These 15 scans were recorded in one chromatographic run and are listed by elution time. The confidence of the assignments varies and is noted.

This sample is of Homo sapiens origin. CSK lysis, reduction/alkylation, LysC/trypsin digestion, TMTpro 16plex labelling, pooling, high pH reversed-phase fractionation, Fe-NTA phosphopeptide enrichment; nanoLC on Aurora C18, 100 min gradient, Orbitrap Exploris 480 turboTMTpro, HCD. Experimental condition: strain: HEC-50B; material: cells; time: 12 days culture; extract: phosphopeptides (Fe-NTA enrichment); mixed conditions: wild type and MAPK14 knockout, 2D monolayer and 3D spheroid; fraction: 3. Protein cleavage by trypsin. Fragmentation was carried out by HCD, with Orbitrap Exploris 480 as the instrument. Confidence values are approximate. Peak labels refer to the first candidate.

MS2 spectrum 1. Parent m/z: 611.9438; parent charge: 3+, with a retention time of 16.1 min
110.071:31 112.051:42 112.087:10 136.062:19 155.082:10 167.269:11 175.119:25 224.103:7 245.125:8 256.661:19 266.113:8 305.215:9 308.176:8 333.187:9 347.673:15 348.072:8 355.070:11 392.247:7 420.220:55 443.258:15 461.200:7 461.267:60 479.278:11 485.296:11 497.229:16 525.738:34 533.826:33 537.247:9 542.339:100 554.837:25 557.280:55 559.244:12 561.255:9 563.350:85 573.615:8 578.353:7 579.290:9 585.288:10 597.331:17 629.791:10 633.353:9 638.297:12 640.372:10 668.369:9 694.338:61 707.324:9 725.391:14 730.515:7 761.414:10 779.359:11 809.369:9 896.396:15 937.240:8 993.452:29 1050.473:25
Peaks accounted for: 110.071 immonium H, 112.087 immonium R-NH3, 155.082 PG internal, 175.119 y1, 245.125 y2-NH3, 305.215 intact tag, 333.187 y3, 347.673 y6^2, 392.247 b1, 420.220 y4, 461.267 b2-H3PO4, 497.229 y9^2, 525.738 y10^2, 557.280 y5, 559.244 b2, 561.255 y11^2, 579.290 precursor-H3PO4^3, 638.297 y13^2, 694.338 y6, 809.369 y7, 896.396 y8, 993.452 y9, 1050.473 y10
What it could be:
1) (tmtpro)-SS(ph)PGAGPSDHHSASR (99%)

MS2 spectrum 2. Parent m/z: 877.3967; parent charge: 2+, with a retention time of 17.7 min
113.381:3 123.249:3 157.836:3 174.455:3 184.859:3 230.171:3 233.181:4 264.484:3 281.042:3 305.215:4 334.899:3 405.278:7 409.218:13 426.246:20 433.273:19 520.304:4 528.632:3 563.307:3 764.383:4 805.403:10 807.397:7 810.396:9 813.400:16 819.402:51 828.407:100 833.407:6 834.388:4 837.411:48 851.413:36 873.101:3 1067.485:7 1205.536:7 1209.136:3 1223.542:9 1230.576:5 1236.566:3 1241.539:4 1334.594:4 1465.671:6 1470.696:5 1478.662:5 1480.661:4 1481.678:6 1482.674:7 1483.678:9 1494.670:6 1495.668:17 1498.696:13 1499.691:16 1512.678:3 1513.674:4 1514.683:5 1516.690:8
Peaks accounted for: 305.215 intact tag, 405.278 a1, 409.218 y4-NH3, 426.246 y4, 433.273 b1, 520.304 b2, 563.307 y5, 764.383 y8, 805.403 b5-H3PO4, 828.407 precursor-H3PO4^2, 833.407 y9-H2O, 834.388 y9-NH3, 851.413 y9, 1067.485 y11, 1223.542 y13-H3PO4, 1230.576 b10-H3PO4, 1481.678 b13-H3PO4, 1482.674 b13-H3PO4 M+1, 1483.678 b13-H3PO4 M+2
What it could be:
1) (tmtpro)-QSS(ph)TDSSGGHPGPR (95%)

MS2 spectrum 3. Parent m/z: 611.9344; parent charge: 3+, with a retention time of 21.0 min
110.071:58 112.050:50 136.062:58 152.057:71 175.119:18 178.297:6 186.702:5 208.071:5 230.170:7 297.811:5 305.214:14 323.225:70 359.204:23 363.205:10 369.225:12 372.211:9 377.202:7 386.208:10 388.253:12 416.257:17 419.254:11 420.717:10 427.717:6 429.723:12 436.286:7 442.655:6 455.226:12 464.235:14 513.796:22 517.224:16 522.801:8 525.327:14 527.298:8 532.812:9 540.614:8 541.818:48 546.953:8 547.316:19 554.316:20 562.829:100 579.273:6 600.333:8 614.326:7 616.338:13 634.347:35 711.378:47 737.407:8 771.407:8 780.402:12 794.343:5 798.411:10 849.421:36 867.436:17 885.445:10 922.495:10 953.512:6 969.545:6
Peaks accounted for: 110.071 immonium H, 175.119 y1, 305.214 intact tag, 359.204 y3, 377.202 b4-H2O^2, 386.208 b4^2, 419.254 b1, 420.717 b5-H3PO4^2, 464.235 b6-H3PO4^2, 527.298 y5-H3PO4, 547.316 b2, 579.273 precursor-H3PO4^3, 614.326 y6-H3PO4, 616.338 b3-H2O, 634.347 b3, 711.378 y7-H3PO4, 771.407 b4, 798.411 y8-H3PO4
What it could be:
1) (tmtpro)-NQSHS(ph)SPSVS(ph)PSR (70%)
2) (tmtpro)-NQSHSS(ph)PSVS(ph)PSR (15%)
Localization is not certain.

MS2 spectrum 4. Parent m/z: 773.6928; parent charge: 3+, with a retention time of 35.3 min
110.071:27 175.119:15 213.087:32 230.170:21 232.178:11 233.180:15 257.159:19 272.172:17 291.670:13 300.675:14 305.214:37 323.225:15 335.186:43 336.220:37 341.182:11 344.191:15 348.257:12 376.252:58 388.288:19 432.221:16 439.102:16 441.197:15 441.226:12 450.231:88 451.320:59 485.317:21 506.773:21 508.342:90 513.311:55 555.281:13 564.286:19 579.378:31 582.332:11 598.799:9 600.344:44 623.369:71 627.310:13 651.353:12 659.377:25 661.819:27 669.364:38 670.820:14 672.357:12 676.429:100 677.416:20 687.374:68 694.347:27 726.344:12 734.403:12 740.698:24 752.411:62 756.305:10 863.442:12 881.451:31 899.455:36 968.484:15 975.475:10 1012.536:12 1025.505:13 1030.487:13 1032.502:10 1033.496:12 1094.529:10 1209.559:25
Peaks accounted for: 110.071 immonium H, 213.087 PD internal, 257.159 b2^2, 291.670 b3-H2O^2, 300.675 b3^2, 305.214 intact tag, 335.186 b4-H2O^2, 344.191 b4^2, 348.257 a1, 376.252 b1, 432.221 y5-H2O^2, 441.197 PDLD internal, 441.226 y5^2, 450.231 b6^2, 451.320 y1, 485.317 a2, 506.773 b7^2, 508.342 y2, 513.311 b2, 555.281 b8-H2O^2, 564.286 b8^2, 582.332 b3-H2O, 598.799 b9-H3PO4^2, 600.344 b3, 623.369 y3, 627.310 b10-H3PO4^2, 659.377 a4, 661.819 y10-H3PO4^2, 669.364 b4-H2O, 670.820 b11-H3PO4^2, 687.374 b4, 734.403 y4-H2O, 752.411 y4, 863.442 y5-H2O, 881.451 y5, 899.455 b6, 968.484 y6, 1012.536 b7, 1025.505 y7, 1094.529 y8-H3PO4, 1209.559 y9-H3PO4
What it could be:
1) (tmtpro)-AHSSPDLDS(ph)GSEEDGK(tmtpro) (99%)

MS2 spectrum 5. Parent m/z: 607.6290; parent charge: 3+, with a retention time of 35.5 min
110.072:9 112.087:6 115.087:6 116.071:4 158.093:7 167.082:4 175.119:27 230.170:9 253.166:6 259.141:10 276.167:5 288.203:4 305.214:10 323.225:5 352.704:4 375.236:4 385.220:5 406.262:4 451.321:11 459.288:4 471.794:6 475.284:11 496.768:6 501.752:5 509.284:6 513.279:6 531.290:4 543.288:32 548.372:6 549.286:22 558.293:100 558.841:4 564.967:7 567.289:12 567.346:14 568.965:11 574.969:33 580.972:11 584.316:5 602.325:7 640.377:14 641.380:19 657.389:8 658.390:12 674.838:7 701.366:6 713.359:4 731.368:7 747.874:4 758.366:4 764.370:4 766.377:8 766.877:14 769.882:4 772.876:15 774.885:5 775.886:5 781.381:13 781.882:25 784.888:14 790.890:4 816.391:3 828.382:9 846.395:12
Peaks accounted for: 112.087 immonium R-NH3, 158.093 y1-NH3, 175.119 y1, 259.141 y2-NH3, 276.167 y2, 305.214 intact tag, 375.236 y3, 385.220 DLR internal, 406.262 b1, 475.284 b2-H2O, 496.768 b6^2, 501.752 y9-H3PO4^2, 531.290 y5-H3PO4, 558.293 y10-H3PO4^2, 574.969 precursor-H3PO4^3, 602.325 y6-H3PO4, 674.838 b10-H3PO4^2, 731.368 y7-H3PO4, 846.395 y8-H3PO4
What it could be:
1) (tmtpro)-TSDLRDEASS(ph)VTR (60%)
2) (tmtpro)-TSDLRDEAS(ph)SVTR (40%)
Localization is not certain.

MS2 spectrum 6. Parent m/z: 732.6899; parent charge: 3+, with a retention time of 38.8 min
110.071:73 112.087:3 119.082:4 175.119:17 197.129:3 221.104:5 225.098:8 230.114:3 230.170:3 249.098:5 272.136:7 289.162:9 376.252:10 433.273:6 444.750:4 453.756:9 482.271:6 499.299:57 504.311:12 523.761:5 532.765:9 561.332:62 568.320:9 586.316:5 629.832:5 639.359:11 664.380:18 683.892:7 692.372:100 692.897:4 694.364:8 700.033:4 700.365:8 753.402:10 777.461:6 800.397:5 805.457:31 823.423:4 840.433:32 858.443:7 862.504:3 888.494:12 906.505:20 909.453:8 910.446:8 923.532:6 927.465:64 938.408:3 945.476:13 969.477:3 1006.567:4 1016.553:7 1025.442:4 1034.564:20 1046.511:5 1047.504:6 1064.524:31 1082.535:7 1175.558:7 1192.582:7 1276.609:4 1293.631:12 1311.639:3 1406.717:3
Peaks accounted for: 110.071 immonium H, 112.087 immonium R-NH3, 175.119 y1, 225.098 HS internal, 230.114 TQ internal, 272.136 y2-NH3, 289.162 y2, 376.252 b1, 433.273 b2, 482.271 y4-NH3, 499.299 y4, 504.311 b3, 532.765 y10-H3PO4^2, 561.332 b4, 568.320 y5-H3PO4, 586.316 b9^2, 629.832 b10^2, 639.359 y6-H3PO4, 664.380 a5, 692.372 b5, 700.033 precursor-H3PO4^3, 700.365 precursor-H3PO4^3 M+1, 753.402 y7-H3PO4, 777.461 a6, 800.397 b14-H3PO4^2, 805.457 b6, 840.433 y8-H3PO4, 888.494 b7-H2O, 906.505 b7, 927.465 y9-H3PO4, 938.408 y8, 1006.567 a8, 1016.553 b8-H2O, 1025.442 y9, 1034.564 b8, 1064.524 y10-H3PO4, 1192.582 y11-H3PO4, 1293.631 y12-H3PO4, 1406.717 y13-H3PO4
What it could be:
1) (tmtpro)-AGAGMITQHSSNAS(ph)PINR (99%)

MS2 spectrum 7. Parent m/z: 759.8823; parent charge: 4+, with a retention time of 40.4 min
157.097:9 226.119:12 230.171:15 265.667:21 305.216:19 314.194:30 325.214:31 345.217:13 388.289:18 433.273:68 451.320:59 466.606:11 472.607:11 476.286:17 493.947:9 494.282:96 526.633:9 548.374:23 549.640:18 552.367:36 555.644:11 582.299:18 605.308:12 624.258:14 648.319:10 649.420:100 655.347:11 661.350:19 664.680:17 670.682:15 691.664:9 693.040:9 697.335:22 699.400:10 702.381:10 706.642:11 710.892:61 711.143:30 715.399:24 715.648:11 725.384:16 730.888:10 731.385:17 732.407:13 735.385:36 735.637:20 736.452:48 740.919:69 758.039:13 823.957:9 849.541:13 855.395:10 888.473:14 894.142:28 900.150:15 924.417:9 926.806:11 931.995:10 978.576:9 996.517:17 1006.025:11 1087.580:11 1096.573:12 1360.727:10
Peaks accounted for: 305.216 intact tag, 325.214 y3^2, 345.217 b3^2, 451.320 y1, 466.606 b10^3, 552.367 y2, 649.420 y3, 699.400 b10^2, 735.385 precursor-H3PO4^4, 735.637 precursor-H3PO4^4 M+1, 736.452 y4, 740.919 b11-H3PO4^2, 849.541 y5, 978.576 y6, 1360.727 y10-H3PO4
What it could be:
1) (tmtpro)-RVEHGSGLTRT(ph)PS(ph)SEEISPTK(tmtpro) (45%)
2) (tmtpro)-RVEHGSGLTRT(ph)PSS(ph)EEISPTK(tmtpro) (45%)
Localization is not certain.

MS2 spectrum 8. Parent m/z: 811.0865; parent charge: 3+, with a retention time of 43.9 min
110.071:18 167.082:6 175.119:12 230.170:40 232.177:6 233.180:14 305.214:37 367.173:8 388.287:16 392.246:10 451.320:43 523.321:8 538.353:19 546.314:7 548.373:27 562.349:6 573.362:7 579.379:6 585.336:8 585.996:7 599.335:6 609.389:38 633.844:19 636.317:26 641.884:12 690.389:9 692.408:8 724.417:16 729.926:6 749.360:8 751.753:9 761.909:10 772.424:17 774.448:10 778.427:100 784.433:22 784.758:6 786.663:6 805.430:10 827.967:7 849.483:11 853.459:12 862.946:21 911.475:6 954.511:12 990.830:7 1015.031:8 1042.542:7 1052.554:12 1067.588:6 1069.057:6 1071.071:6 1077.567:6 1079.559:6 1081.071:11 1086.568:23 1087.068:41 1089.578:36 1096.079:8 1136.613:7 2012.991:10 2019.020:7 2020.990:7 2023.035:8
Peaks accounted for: 305.214 intact tag, 392.246 b1, 451.320 y1, 538.353 y2, 599.335 b5^2, 609.389 y3, 633.844 b6-H3PO4^2, 636.317 b3, 690.389 b7-H3PO4^2, 724.417 y4, 778.427 precursor-H3PO4^3, 805.430 b9-H3PO4^2, 849.483 y10-H3PO4^2, 853.459 y5, 862.946 b10-H3PO4^2, 954.511 y6, 1067.588 y7, 1136.613 y8-H3PO4
What it could be:
1) (tmtpro)-SEDK(tmtpro)ES(ph)LTEDASK(tmtpro) (99%)

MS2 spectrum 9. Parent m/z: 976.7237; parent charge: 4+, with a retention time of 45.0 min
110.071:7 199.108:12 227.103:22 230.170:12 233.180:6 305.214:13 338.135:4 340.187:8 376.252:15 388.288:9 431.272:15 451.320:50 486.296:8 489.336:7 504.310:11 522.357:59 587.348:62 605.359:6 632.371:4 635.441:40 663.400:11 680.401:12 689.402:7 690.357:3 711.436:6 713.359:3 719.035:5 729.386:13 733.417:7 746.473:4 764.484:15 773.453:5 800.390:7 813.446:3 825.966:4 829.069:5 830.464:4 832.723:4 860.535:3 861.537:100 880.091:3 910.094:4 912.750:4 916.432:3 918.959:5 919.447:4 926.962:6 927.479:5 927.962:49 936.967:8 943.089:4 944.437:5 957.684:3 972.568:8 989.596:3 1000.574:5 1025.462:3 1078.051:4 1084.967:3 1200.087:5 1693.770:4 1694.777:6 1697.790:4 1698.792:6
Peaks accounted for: 110.071 immonium H, 199.108 PE-CO internal, 227.103 PE internal, 305.214 intact tag, 340.187 PEL internal, 376.252 b1, 431.272 y5^2, 451.320 y1, 486.296 b2-H2O, 504.310 b2, 522.357 y2, 587.348 b3-H3PO4, 635.441 y3, 680.401 b7-H3PO4^2, 729.386 b7^2, 746.473 y4-H2O, 764.484 y4, 773.453 PENK(tmtpro) internal, 813.446 b5-H3PO4, 825.966 b10-H3PO4^2, 832.723 b16^3, 861.537 y5, 927.479 b6-H3PO4, 972.568 y6-NH3, 989.596 y6, 1025.462 b6
What it could be:
1) (tmtpro)-AQT(ph)PENK(tmtpro)PGHMEQDEDSC(cam)TAQPELAK(tmtpro) (99%)

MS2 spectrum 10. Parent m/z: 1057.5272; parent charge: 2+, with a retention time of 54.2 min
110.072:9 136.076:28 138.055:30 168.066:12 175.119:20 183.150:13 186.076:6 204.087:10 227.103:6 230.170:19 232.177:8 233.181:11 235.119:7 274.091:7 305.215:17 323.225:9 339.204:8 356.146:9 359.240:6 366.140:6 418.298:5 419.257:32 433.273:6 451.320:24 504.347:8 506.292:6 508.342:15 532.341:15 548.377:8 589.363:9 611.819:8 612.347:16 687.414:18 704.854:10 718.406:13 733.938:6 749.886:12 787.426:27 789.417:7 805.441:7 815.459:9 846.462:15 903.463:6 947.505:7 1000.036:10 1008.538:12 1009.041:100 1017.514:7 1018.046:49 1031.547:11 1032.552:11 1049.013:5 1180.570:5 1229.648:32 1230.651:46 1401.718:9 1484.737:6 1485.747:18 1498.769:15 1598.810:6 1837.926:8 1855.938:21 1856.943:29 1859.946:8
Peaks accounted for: 175.119 y1, 305.215 intact tag, 359.240 y3, 419.257 b1, 504.347 a2, 532.341 b2, 589.363 b3, 687.414 y7, 718.406 b4, 787.426 b5-H3PO4, 1008.538 precursor-H3PO4^2, 1031.547 y11, 1032.552 y11 M+1, 1049.013 precursor-NH3^2, 1229.648 y13, 1230.651 y13 M+1, 1484.737 y16-H3PO4
What it could be:
1) (tmtpro)-NLGES(ph)PTGSAESAGIALR (98%)

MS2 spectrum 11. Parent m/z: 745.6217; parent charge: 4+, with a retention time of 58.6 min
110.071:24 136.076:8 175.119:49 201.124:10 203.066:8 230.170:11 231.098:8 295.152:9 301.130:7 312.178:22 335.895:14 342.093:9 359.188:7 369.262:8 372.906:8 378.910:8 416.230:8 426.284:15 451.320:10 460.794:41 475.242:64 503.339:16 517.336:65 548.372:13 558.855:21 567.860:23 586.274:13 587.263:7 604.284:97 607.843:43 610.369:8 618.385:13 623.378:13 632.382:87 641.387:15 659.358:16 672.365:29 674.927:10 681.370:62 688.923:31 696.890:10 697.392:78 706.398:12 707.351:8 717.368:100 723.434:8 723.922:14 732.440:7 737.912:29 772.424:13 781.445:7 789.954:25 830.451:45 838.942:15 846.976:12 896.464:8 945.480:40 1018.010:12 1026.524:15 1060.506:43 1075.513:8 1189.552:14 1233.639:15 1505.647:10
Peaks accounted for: 110.071 immonium H, 136.076 immonium Y, 175.119 y1, 201.124 IS internal, 203.066 SD internal, 231.098 TE internal, 295.152 y2-NH3, 301.130 YH internal, 312.178 y2, 359.188 y5^2, 369.262 b1^2, 426.284 b2^2, 460.794 b3-H3PO4^2, 475.242 y3, 517.336 b4-H3PO4^2, 567.860 b5-H3PO4^2, 586.274 y4-H2O, 587.263 y4-NH3, 604.284 y4, 607.843 b5-H2O^2, 632.382 b6-H3PO4^2, 672.365 b6-H2O^2, 681.370 b6^2, 688.923 b7-H3PO4^2, 717.368 y5, 732.440 b8-H3PO4^2, 737.912 b7^2, 772.424 b8-H2O^2, 789.954 b9-H3PO4^2, 830.451 y6, 838.942 b9^2, 846.976 b10-H3PO4^2, 945.480 y7, 1026.524 b13-H3PO4^2, 1060.506 y8, 1075.513 b13^2, 1189.552 y9, 1505.647 y12
What it could be:
1) (tmtpro)-K(tmtpro)NS(ph)ITEISDNEDDLLEYHR (99%)

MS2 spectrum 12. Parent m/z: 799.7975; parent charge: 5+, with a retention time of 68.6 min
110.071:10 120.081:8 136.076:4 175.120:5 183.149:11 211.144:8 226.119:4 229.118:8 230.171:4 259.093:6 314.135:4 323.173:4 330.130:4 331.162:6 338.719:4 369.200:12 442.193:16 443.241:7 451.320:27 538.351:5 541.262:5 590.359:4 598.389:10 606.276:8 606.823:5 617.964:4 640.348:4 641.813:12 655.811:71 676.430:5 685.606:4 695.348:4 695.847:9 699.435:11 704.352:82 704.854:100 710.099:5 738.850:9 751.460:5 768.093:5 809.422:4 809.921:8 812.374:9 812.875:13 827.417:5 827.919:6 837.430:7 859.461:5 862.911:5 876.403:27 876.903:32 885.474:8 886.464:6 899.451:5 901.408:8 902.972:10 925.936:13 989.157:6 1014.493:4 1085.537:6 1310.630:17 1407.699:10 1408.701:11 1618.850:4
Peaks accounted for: 110.071 immonium H, 175.120 y1, 183.149 PL-CO internal, 211.144 PL internal, 226.119 PQ internal, 229.118 VE internal, 259.093 EE internal, 314.135 PSE internal, 323.173 PPQ internal, 330.130 EEA internal, 369.200 y3, 442.193 PSEQ internal, 443.241 b5-H3PO4^2, 541.262 PSEQV internal, 590.359 b2, 606.276 b7^2, 606.823 b8-H3PO4^2, 655.811 b8^2, 695.348 y13-H2O^2, 695.847 y13-NH3^2, 704.352 y13^2, 704.854 y13^2 M+1, 738.850 b10-H2O^2, 809.422 y15^2, 809.921 y15^2 M+1, 812.374 b11^2, 812.875 b11^2 M+1, 827.417 b12-H3PO4^2, 827.919 b12-H3PO4^2 M+1, 876.403 b12^2, 876.903 b12^2 M+1, 885.474 b5-H3PO4, 901.408 y8, 925.936 b13^2, 1014.493 y9, 1085.537 y10, 1407.699 y13, 1408.701 y13 M+1
What it could be:
1) (tmtpro)-ERPES(ph)PMVPSEQVVEEAVPLPPQALTTSQDGHR (90%)

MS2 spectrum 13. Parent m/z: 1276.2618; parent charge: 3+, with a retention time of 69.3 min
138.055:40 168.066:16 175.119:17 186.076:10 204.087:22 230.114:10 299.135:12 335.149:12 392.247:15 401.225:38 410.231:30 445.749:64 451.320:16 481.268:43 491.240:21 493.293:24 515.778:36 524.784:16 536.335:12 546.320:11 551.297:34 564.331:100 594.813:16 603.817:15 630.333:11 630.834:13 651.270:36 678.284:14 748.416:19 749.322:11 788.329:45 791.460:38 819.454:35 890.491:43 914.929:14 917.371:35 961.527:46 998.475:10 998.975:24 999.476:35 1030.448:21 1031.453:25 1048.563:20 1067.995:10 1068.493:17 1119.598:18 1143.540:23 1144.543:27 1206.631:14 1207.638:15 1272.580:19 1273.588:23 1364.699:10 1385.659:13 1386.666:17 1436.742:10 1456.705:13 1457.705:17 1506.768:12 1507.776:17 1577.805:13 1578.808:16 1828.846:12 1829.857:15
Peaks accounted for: 175.119 y1, 230.114 SAA internal, 335.149 y2, 392.247 b1, 491.240 y4, 493.293 b2, 536.335 a3, 546.320 b3-H2O, 564.331 b3, 651.270 y5, 748.416 b5, 788.329 y6, 791.460 a6, 819.454 b6, 890.491 b7, 917.371 y7, 961.527 b8, 998.475 y19^2, 998.975 y19^2 M+1, 999.476 y19^2 M+2, 1030.448 y8, 1031.453 y8 M+1, 1048.563 b9, 1119.598 b10, 1143.540 y9, 1144.543 y9 M+1, 1206.631 b11, 1207.638 b11 M+1, 1272.580 y10, 1273.588 y10 M+1, 1364.699 b13, 1385.659 y11, 1386.666 y11 M+1, 1456.705 y12, 1457.705 y12 M+1, 1506.768 b15, 1507.776 b15 M+1, 1577.805 b16, 1578.808 b16 M+1
What it could be:
1) (tmtpro)-STAPSAAASASASAAASS(ph)PAGGGAEALELLEHC(cam)GVC(cam)R (85%)
2) (tmtpro)-STAPSAAASASASAAAS(ph)SPAGGGAEALELLEHC(cam)GVC(cam)R (10%)
Localization is not certain.

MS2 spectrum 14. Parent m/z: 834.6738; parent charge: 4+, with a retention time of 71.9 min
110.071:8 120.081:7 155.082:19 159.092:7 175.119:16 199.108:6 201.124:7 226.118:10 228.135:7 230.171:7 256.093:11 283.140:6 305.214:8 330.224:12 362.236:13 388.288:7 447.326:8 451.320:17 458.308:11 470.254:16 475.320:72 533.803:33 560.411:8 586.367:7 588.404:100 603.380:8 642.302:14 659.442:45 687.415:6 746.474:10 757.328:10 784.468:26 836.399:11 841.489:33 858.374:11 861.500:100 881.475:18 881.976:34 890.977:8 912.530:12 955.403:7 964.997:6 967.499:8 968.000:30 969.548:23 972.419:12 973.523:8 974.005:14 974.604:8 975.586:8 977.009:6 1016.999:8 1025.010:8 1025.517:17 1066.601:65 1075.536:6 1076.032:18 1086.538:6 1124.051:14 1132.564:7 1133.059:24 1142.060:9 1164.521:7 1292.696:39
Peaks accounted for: 155.082 PG internal, 175.119 y1, 199.108 PT internal, 226.118 PGA internal, 228.135 LN internal, 283.140 PGAG internal, 305.214 intact tag, 362.236 b1, 447.326 a2, 458.308 y4, 475.320 b2, 533.803 y11^2, 560.411 a3, 586.367 y5, 588.404 b3, 659.442 b4, 687.415 y6, 746.474 b5, 784.468 y7, 841.489 y8, 861.500 b6, 881.475 y17-H3PO4^2, 881.976 y17-H3PO4^2 M+1, 912.530 y9, 967.499 y19-H3PO4^2, 969.548 y10, 1025.010 y20-H3PO4^2, 1025.517 y20-H3PO4^2 M+1, 1066.601 y11, 1075.536 y21-H3PO4^2, 1132.564 y22-H3PO4^2, 1292.696 y13
What it could be:
1) (tmtpro)-GLLASDLNTDGDMRVT(ph)PEPGAGPTQGLLR (99%)

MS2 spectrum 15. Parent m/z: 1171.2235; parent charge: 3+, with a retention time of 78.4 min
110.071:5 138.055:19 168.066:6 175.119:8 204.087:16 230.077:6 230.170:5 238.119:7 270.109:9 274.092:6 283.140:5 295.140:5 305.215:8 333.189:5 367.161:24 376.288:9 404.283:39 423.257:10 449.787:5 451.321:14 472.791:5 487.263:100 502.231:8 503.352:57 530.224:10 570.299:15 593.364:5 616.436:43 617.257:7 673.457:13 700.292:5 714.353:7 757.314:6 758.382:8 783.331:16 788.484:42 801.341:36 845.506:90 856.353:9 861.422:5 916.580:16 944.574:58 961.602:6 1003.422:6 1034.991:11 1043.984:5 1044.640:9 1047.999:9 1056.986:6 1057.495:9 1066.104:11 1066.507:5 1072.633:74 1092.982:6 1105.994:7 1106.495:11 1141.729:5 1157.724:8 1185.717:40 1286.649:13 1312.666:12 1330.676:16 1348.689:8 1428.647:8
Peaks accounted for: 175.119 y1, 230.077 GDG internal, 270.109 PGD internal, 305.215 intact tag, 333.189 y3, 367.161 PPGD internal, 376.288 a1, 404.283 b1, 487.263 y5, 503.352 b2, 530.224 PPGDY internal, 570.299 y6-H3PO4, 616.436 b3, 617.257 PPGDYS internal, 673.457 b4, 758.382 y8-H3PO4, 788.484 b5, 845.506 b6, 856.353 y8, 916.580 a7, 944.574 b7, 1003.422 y9, 1044.640 a8, 1072.633 b8, 1157.724 a9, 1185.717 b9, 1330.676 y14-H3PO4, 1428.647 y14
What it could be:
1) (tmtpro)-VVLGDGVQLPPGDYSTT(ph)PGGTLFSTT(ph)PGGTR (40%)
2) (tmtpro)-VVLGDGVQLPPGDY(ph)STTPGGTLFSTT(ph)PGGTR (20%)
3) (tmtpro)-VVLGDGVQLPPGDYS(ph)TTPGGTLFSTT(ph)PGGTR (20%)
4) (tmtpro)-VVLGDGVQLPPGDYST(ph)TPGGTLFSTT(ph)PGGTR (10%)
Localization is not certain.